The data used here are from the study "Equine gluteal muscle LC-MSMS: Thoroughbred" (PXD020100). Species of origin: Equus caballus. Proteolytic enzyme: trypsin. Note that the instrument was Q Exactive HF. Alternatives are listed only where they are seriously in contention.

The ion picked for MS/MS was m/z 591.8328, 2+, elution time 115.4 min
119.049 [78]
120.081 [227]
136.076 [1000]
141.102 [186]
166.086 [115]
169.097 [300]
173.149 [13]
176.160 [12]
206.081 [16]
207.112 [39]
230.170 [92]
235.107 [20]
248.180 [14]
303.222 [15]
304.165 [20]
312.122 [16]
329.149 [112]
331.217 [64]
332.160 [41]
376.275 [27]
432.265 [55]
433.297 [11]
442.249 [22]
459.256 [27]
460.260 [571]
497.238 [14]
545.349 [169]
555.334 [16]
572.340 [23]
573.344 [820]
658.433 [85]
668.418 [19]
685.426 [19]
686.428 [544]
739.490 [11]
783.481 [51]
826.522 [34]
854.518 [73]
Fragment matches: {"166.086": "y1 +F", "329.149": "y2 +Y", "497.238": "y4 +PA", "331.217": "b1 +(+229.16)-T", "460.260": "b2 +E", "573.344": "b3 +L", "686.428": "b4 +I", "783.481": "b5 +P", "854.518": "b6 +A", "442.249": "b2-H2O", "555.334": "b3-H2O", "668.418": "b4-H2O", "303.222": "a1", "432.265": "a2", "545.349": "a3", "658.433": "a4", "826.522": "a6", "141.102": "internal PA-CO", "169.097": "internal PA", "207.112": "internal AY-CO", "235.107": "internal AY", "332.160": "internal PAY", "120.081": "imm F", "136.076": "imm Y", "230.170": "whole tag"}
Sequence: (+229.16)-TELIPAYF
Reliability: confident
PTMs: a TMT 6/10/11-plex tag on the N-terminus | Error: -2.1 ppm | Matched intensity: 94% | From protein: Dihydropteridine reductase (QDPR, A0A9L0RIL5) | Protein positions: 218-225